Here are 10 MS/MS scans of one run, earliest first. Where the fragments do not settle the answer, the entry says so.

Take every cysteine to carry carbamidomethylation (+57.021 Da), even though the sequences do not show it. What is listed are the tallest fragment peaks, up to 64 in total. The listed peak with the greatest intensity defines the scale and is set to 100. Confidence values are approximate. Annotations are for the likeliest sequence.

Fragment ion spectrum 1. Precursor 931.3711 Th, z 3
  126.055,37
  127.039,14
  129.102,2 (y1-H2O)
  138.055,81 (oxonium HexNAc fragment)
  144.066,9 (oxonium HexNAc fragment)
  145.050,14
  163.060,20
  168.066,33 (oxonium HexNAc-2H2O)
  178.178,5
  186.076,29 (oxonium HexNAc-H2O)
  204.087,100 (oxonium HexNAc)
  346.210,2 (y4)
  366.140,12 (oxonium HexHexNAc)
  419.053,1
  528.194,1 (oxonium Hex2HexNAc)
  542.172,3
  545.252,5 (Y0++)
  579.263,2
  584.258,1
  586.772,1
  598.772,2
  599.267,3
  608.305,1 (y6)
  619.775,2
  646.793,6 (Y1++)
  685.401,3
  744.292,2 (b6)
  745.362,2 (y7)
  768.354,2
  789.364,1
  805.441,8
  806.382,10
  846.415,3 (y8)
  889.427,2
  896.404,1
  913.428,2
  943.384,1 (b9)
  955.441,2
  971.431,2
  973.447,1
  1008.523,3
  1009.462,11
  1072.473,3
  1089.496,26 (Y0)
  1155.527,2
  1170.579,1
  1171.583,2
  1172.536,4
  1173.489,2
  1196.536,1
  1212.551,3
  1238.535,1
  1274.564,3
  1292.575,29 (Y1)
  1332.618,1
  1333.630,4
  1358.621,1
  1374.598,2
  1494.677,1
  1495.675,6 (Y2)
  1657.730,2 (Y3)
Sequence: NETHFDAGAK plus an N-glycan near 1703 Da; its composition is open [90%]

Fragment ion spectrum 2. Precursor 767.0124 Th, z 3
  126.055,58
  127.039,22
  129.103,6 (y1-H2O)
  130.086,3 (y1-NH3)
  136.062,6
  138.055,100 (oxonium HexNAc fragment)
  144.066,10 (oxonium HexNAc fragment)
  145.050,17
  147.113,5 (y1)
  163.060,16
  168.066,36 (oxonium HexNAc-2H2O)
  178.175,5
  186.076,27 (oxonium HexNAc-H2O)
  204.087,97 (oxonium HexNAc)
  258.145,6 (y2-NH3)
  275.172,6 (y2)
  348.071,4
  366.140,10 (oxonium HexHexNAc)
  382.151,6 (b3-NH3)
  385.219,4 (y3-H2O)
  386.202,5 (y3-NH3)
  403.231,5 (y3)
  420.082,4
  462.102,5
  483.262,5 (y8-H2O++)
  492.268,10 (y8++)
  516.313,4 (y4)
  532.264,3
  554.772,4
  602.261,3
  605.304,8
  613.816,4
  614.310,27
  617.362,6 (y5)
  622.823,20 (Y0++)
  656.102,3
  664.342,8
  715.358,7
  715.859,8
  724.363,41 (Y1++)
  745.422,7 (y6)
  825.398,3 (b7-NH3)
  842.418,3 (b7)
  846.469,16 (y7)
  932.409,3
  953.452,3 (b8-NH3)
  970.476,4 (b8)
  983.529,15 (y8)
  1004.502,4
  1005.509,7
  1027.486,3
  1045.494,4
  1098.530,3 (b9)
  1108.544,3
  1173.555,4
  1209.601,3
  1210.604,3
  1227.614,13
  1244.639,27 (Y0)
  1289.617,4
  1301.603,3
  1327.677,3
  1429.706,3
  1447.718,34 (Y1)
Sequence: FN[Glycan:HexNAc2Hex4]HTQTIQQK [90%]

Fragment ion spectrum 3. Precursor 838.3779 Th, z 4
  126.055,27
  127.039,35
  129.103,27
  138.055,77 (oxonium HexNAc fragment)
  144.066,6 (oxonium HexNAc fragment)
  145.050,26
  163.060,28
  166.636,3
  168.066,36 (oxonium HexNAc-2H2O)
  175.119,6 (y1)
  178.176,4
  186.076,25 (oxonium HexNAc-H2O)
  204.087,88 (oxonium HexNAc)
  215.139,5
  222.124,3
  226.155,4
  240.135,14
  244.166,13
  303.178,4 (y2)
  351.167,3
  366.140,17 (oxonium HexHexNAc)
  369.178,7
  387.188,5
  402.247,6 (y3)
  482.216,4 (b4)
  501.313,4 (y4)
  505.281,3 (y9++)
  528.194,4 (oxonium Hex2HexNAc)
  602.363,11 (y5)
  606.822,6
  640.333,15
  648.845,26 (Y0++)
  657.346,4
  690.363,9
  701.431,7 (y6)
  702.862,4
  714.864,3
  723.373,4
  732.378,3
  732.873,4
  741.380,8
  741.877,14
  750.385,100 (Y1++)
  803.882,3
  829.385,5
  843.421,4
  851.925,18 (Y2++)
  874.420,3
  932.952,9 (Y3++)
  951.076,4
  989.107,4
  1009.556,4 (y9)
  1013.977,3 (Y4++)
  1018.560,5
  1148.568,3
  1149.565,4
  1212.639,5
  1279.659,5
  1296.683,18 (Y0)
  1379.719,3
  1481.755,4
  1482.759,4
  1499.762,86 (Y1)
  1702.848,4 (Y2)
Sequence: WTGHNVTVVQR with an N-glycan of about 2054 Da, composition not settled [90%]

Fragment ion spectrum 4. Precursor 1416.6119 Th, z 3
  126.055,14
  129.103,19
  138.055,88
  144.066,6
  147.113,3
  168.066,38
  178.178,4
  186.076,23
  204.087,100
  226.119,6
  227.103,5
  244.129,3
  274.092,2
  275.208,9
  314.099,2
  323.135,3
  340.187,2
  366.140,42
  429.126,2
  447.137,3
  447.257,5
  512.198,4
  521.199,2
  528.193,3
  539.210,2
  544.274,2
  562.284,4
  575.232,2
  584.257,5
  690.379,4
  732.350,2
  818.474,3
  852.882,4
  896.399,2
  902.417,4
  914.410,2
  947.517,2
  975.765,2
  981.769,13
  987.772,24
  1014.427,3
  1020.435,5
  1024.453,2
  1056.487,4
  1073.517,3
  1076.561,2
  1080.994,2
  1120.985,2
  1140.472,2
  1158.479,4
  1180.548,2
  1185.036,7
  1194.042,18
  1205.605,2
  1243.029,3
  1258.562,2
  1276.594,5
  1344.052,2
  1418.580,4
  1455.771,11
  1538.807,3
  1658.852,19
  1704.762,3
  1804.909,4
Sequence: not identified

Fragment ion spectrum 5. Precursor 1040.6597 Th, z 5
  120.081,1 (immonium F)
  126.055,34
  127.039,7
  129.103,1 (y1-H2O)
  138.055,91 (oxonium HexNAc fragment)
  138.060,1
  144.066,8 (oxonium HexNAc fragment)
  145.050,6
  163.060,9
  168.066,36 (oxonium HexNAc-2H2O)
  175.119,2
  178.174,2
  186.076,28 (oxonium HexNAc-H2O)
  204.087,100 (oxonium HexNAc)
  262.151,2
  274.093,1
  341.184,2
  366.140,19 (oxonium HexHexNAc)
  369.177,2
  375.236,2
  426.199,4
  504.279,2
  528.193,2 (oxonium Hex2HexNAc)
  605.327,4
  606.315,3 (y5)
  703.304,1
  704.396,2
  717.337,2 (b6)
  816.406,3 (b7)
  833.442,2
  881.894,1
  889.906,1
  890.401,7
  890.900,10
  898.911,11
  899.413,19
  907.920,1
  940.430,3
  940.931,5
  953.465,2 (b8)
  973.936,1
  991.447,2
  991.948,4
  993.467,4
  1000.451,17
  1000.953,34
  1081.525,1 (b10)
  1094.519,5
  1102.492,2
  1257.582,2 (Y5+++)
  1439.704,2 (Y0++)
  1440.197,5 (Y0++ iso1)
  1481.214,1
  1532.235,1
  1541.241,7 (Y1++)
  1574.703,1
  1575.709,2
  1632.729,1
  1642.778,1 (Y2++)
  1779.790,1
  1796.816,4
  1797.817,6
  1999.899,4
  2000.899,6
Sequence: VFFGEHVHGATINFTMENQIHQHGK with an N-glycan of about 2321 Da, composition not settled [90%]

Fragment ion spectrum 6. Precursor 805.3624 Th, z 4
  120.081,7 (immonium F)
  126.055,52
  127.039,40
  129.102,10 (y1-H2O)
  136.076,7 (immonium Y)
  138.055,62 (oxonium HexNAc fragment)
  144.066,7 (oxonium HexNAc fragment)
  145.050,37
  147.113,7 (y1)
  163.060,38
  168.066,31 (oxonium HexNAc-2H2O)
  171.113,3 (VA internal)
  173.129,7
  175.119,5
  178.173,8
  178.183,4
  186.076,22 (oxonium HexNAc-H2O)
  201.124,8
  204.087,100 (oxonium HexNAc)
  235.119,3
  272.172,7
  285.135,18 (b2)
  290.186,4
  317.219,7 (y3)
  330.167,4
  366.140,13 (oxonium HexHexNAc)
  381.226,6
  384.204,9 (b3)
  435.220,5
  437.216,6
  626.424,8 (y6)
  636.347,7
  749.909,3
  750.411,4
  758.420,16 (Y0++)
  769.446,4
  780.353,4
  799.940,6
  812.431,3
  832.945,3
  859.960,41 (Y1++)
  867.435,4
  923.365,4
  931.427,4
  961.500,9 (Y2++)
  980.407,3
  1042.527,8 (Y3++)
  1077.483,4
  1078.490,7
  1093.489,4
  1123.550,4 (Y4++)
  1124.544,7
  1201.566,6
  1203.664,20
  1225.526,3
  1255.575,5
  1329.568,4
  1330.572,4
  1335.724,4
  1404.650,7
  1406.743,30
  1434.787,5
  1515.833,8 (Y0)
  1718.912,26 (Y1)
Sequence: FHVN[Glycan:HexNAc2Hex8]YTQPLVAVK [90%]

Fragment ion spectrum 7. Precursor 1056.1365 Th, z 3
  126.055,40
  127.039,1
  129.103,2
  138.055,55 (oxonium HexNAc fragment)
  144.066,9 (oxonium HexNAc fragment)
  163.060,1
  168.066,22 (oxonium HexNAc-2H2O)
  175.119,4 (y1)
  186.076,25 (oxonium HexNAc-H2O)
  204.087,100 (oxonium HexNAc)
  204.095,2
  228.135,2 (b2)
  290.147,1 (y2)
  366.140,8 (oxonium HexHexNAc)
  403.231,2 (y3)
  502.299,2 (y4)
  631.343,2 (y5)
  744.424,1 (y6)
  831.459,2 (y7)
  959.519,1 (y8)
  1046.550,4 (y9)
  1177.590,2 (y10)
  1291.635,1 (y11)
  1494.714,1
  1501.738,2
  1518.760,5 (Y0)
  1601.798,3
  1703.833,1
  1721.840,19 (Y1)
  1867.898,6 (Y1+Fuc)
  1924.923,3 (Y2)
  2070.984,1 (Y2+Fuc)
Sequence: VQNMSQSIEVLDR with an N-glycan of about 1648 Da, composition not settled [90%]

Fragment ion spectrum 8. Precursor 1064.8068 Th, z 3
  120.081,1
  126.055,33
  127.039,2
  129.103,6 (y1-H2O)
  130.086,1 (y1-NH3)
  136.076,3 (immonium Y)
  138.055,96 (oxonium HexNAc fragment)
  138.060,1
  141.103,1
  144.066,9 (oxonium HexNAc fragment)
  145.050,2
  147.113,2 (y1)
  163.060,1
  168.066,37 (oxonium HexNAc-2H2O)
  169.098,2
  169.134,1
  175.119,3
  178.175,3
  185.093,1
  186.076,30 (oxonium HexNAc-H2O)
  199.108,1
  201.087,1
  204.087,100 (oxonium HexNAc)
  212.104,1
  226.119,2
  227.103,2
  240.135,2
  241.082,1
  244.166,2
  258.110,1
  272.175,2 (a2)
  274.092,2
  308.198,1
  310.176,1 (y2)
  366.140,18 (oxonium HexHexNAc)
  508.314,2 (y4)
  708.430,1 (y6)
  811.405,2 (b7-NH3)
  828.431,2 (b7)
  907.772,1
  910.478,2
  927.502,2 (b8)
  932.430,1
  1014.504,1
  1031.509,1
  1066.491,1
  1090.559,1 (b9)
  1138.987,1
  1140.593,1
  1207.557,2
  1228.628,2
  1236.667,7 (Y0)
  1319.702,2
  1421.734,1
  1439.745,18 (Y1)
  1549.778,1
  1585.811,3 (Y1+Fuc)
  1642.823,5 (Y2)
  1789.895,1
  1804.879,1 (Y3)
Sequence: WINDTVVVYK plus an N-glycan near 1956 Da; its composition is open [90%]

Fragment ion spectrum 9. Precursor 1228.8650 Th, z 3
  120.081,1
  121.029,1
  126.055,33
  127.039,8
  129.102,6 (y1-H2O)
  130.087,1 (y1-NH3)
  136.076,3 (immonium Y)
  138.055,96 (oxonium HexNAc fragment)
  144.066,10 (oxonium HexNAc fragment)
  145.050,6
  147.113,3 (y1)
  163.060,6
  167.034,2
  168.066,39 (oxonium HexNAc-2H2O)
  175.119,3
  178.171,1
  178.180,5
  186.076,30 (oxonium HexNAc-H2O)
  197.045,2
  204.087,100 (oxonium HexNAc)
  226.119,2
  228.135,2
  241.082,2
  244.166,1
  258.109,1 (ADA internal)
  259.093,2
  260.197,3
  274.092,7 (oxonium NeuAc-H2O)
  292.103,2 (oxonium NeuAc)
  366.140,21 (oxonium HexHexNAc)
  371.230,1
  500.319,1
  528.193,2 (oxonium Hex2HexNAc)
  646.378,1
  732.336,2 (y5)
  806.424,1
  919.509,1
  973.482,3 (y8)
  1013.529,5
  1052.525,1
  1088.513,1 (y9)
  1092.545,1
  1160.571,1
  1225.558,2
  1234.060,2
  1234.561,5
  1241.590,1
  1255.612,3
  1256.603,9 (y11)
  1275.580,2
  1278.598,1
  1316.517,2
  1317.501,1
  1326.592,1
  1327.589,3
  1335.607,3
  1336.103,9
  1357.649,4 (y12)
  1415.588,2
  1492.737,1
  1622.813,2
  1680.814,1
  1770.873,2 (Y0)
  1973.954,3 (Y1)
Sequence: ISNVTPADAGIYYCVK carrying about 1914 Da of N-glycan of unsettled composition [90%]

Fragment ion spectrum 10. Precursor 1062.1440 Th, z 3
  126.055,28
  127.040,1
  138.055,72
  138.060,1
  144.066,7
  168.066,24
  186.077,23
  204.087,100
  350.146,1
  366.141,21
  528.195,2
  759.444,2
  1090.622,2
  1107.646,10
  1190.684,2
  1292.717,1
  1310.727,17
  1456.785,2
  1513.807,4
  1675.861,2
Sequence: no peptide assigned

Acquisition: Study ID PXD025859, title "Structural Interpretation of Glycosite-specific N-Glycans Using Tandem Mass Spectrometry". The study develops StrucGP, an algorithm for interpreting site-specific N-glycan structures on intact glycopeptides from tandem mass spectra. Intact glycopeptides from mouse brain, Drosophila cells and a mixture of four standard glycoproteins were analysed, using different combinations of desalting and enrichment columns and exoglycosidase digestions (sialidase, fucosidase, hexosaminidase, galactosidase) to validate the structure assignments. Experimental condition: organism: Mus musculus; material: brain; treatment: untreated; extract: MAX glycopeptide enrichment. Digest: trypsin. Precursors were fragmented using HCD; instrument: Orbitrap Fusion Lumos.